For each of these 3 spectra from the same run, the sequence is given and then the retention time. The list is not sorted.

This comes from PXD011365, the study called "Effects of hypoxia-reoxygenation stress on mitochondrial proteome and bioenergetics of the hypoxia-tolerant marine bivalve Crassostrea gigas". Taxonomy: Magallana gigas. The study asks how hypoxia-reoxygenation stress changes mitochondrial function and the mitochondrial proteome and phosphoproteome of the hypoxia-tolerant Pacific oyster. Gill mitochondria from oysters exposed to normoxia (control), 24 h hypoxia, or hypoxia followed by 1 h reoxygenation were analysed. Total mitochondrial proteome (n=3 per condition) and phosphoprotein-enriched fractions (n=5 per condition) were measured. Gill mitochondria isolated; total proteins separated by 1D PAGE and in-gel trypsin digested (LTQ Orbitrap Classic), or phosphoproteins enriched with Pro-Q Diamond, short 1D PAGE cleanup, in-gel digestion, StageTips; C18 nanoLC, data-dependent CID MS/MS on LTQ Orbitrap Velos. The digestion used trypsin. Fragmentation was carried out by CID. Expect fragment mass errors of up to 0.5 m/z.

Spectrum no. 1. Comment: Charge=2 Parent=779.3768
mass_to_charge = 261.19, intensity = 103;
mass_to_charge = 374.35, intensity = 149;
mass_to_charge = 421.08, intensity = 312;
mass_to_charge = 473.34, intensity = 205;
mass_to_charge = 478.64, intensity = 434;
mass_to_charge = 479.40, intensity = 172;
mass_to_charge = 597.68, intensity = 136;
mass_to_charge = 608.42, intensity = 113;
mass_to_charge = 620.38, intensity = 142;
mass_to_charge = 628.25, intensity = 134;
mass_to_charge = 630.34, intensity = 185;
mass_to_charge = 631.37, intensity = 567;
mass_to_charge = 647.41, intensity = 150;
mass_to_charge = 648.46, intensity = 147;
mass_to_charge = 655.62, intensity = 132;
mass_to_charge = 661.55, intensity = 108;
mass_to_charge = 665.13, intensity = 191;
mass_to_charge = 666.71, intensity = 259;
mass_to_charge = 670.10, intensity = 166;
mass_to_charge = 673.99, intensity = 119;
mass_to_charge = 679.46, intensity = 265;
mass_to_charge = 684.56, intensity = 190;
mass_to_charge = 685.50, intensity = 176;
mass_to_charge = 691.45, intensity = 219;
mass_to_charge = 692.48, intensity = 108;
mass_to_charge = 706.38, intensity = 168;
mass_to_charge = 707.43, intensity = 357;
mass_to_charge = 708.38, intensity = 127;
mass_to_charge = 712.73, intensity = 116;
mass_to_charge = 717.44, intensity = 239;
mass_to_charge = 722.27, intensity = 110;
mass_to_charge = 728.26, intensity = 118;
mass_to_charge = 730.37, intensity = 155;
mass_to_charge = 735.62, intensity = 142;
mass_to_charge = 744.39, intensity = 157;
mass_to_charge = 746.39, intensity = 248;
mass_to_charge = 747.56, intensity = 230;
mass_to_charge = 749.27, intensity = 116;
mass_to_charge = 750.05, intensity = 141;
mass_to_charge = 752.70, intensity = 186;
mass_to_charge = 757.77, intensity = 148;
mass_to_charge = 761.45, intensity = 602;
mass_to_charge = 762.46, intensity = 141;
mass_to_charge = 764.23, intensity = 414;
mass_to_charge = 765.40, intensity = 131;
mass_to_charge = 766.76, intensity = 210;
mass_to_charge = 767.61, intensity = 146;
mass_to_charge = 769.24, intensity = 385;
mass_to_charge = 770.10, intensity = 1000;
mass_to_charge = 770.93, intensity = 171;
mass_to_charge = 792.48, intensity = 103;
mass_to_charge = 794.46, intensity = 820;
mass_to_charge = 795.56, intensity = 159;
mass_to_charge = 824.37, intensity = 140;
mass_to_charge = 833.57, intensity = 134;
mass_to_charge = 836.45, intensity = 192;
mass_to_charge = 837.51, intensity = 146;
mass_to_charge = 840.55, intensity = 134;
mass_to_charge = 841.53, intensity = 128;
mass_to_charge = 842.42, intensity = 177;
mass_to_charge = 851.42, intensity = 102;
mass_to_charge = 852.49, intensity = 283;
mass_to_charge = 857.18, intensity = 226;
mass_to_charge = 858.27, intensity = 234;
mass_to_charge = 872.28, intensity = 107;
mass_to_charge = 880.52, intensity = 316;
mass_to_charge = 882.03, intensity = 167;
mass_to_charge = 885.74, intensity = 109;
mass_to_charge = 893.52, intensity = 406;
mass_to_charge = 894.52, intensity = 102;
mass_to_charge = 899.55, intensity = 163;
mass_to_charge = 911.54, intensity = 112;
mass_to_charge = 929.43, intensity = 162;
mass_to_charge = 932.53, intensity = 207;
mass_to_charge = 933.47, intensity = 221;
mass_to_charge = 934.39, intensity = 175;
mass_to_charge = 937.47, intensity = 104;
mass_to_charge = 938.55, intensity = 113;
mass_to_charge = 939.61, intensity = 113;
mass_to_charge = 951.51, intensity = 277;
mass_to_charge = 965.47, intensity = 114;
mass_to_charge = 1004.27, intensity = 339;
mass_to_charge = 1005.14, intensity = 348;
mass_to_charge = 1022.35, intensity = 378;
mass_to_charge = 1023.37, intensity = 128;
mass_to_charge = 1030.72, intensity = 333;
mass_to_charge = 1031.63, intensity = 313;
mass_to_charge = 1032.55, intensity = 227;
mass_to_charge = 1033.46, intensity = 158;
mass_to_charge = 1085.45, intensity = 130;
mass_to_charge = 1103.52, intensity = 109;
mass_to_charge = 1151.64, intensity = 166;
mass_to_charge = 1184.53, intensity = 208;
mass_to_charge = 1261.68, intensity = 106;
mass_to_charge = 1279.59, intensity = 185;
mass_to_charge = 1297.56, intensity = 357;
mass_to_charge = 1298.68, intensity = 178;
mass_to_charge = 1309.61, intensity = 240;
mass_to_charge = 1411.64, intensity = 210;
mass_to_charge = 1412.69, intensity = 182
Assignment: TFSAEEVSSM(+15.99)VLNK
Estimated probability: 0.99
Alternative assignments: none
What each peak is: 261.19 -> y2, 374.35 -> y3, 473.34 -> y4, 620.38 -> y5, 665.13 -> b6, 707.43 -> y6, 708.38 -> y6 M+1, 746.39 -> b7-H2O, 764.23 -> b7, 765.40 -> b7 M+1, 770.10 -> precursor-H2O^2, 794.46 -> y7, 795.56 -> y7 M+1, 851.42 -> b8, 893.52 -> y8, 894.52 -> y8 M+1, 938.55 -> b9, 1022.35 -> y9, 1023.37 -> y9 M+1, 1085.45 -> b10, 1151.64 -> y10, 1184.53 -> b11, 1279.59 -> b12-H2O, 1297.56 -> b12, 1298.68 -> b12 M+1, 1309.61 -> y12, 1411.64 -> b13, 1412.69 -> b13 M+1
tR = 89.3 min

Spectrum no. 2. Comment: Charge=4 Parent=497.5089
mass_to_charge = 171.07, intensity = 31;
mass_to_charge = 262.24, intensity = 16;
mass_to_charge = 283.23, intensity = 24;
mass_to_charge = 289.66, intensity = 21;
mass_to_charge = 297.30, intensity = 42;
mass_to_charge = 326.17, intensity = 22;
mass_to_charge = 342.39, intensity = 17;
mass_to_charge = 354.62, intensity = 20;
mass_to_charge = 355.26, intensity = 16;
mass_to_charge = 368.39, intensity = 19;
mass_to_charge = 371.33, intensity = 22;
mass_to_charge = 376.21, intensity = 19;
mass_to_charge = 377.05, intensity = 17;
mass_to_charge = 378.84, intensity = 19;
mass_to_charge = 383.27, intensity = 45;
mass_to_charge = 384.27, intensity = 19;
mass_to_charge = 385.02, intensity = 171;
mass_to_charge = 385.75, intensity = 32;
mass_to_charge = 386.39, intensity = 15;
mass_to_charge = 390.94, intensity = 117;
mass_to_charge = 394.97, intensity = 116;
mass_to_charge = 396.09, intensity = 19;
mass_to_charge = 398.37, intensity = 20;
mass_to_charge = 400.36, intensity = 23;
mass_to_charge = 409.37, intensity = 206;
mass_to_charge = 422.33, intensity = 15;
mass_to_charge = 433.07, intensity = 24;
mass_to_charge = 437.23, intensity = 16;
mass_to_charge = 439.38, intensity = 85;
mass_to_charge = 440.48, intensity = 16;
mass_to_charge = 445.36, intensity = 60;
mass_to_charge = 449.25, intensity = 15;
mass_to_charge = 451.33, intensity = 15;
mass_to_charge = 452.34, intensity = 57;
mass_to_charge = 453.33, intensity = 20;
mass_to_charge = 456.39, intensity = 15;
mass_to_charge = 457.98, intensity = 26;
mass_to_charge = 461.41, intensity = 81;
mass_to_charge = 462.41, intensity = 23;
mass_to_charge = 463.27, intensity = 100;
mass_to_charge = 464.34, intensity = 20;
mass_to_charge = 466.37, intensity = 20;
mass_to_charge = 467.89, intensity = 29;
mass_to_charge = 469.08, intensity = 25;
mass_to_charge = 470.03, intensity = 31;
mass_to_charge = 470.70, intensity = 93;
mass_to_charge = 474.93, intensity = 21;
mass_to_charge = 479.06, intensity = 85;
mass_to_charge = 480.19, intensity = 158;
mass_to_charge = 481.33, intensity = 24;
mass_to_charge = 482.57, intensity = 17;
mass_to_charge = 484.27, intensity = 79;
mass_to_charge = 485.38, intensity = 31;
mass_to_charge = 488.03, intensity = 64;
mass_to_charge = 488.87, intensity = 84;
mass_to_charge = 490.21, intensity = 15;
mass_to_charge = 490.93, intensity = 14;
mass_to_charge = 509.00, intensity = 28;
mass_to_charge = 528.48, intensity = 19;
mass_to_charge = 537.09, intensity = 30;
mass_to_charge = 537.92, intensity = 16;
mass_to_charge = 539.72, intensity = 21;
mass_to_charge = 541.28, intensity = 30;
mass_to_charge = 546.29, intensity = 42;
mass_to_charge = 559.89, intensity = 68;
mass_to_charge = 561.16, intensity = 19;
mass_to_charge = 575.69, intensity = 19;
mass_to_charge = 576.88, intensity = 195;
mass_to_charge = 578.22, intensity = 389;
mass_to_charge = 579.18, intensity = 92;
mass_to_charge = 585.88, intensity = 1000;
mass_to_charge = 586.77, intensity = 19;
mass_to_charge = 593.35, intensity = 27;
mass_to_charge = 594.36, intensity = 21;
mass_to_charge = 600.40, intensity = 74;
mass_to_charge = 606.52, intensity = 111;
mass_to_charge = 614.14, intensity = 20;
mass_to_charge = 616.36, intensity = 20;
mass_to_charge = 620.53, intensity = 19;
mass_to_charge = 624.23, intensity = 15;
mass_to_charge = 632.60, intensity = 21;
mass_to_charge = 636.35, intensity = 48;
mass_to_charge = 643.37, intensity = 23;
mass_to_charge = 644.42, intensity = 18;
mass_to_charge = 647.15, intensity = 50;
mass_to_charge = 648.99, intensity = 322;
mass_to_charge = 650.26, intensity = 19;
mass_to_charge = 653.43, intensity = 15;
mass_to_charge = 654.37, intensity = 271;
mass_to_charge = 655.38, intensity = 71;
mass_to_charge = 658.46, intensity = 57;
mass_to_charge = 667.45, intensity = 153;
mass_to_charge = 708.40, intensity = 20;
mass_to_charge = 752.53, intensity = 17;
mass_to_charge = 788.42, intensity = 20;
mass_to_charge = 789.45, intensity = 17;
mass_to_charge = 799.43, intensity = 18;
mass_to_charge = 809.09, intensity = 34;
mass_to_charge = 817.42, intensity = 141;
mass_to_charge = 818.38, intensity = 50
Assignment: GIAELGIYPAVDPLDSNSR
Estimated probability: 0.99
Alternative assignments: none
What each peak is: 171.07 -> b2, 371.33 -> b4, 394.97 -> y7^2, 409.37 -> b8^2, 463.27 -> y4, 464.34 -> y4 M+1, 484.27 -> b5, 485.38 -> b5 M+1, 541.28 -> b6, 576.88 -> y11-H2O^2, 578.22 -> y5, 579.18 -> y5 M+1, 585.88 -> y11^2, 636.35 -> b7-H2O, 648.99 -> b13^2, 654.37 -> b7, 655.38 -> b7 M+1, 667.45 -> y12^2, 788.42 -> y7, 809.09 -> y15^2, 817.42 -> b8, 818.38 -> b8 M+1
tR = 128.6 min

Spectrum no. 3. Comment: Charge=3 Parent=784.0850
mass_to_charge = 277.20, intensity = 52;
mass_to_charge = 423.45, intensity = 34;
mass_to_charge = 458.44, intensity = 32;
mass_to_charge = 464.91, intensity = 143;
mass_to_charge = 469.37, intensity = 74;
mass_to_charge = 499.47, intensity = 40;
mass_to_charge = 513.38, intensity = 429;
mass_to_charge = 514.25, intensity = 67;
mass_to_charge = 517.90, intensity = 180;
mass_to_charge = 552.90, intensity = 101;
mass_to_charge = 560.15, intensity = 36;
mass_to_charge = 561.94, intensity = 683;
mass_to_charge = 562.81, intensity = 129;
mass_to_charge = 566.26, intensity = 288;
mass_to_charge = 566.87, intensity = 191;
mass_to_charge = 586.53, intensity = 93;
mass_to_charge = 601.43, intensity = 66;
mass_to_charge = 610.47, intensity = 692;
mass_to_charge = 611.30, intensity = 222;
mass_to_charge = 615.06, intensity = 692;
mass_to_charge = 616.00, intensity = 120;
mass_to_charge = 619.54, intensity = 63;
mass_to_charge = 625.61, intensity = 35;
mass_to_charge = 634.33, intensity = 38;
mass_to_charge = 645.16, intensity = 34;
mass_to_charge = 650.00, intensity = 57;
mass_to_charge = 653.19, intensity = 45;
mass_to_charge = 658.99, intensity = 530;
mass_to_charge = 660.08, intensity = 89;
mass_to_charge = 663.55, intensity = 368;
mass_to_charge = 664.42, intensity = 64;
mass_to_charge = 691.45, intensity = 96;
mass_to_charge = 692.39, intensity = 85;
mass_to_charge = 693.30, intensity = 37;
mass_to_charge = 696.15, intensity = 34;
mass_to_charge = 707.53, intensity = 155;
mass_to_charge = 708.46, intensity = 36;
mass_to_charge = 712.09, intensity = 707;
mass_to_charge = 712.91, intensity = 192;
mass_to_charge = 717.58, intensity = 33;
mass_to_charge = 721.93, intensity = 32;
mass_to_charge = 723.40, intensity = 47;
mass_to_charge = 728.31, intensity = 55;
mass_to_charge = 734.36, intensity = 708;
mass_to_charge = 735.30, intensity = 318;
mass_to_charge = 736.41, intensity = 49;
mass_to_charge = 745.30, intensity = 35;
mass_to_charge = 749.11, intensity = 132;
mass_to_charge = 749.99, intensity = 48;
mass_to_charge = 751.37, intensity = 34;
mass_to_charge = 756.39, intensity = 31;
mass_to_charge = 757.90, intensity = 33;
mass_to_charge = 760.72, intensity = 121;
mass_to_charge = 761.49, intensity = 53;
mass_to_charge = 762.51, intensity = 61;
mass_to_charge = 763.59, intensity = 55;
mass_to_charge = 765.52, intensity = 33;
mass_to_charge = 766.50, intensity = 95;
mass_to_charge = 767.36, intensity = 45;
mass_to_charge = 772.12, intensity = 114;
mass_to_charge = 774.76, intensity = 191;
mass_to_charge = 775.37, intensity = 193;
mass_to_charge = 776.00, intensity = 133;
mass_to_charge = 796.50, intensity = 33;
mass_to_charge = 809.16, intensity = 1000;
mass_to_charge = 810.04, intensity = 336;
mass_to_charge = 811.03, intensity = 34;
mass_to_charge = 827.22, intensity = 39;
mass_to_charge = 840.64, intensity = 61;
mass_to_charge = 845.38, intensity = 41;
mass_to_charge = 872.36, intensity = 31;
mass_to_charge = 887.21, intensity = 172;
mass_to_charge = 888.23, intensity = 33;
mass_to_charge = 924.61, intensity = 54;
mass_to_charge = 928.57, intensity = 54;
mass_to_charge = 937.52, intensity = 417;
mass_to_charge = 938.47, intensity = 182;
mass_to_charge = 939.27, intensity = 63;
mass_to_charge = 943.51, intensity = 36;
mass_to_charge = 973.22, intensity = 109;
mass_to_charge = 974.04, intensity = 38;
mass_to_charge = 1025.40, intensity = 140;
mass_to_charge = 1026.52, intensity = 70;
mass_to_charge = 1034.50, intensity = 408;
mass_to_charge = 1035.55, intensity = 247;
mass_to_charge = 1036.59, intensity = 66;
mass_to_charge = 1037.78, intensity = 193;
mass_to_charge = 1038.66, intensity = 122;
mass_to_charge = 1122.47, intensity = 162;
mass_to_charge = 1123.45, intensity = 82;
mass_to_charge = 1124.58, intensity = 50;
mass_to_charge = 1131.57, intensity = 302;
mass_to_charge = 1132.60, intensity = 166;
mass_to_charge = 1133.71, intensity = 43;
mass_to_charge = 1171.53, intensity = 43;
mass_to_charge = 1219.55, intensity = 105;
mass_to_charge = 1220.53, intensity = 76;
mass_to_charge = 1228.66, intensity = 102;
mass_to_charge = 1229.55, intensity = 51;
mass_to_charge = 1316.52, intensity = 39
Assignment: FEEATRPPPPPPPPPPPSLTTK
Estimated probability: 0.99
Alternative assignments: none
What each peak is: 277.20 -> b2, 464.91 -> b8^2, 513.38 -> b9^2, 517.90 -> y10^2, 561.94 -> b10^2, 566.26 -> y11^2, 610.47 -> b11^2, 615.06 -> y12^2, 658.99 -> b12^2, 663.55 -> y13^2, 707.53 -> b13^2, 712.09 -> y14^2, 734.36 -> b6, 735.30 -> b6 M+1, 760.72 -> y15^2, 809.16 -> y16^2, 840.64 -> y8, 887.21 -> y17^2, 937.52 -> y9, 938.47 -> y9 M+1, 973.22 -> y19^2, 1025.40 -> b9, 1026.52 -> b9 M+1, 1034.50 -> y10, 1035.55 -> y10 M+1, 1037.78 -> y20^2, 1122.47 -> b10, 1123.45 -> b10 M+1, 1131.57 -> y11, 1132.60 -> y11 M+1, 1219.55 -> b11, 1220.53 -> b11 M+1, 1228.66 -> y12, 1229.55 -> y12 M+1, 1316.52 -> b12
tR = 67.3 min